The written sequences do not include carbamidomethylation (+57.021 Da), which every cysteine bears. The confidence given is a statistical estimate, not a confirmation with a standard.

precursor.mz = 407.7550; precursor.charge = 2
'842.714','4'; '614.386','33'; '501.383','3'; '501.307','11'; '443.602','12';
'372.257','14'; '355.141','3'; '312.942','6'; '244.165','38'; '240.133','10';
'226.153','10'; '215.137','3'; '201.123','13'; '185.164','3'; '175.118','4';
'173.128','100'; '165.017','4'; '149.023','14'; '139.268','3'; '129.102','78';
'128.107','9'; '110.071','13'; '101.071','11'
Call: TVIEKPK - 99%
Monoisotopic mass: 813.4960 Da; Precursor mass error: -0.7 ppm; Bond coverage: 4 of 6; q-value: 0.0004; From protein: Electron transfer flavoprotein subunit alpha (HMPREF9195_00090, A0AA87NNY1); Neutral mass: 813.495 Da
Assignments: 129.102 y1-H2O, 173.128 a2, 201.123 b2, 226.153 y2-H2O, 244.165 y2, 372.257 y3, 501.307 y4, 614.386 y5

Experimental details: Digested with trypsin. Acquired on Q Exactive.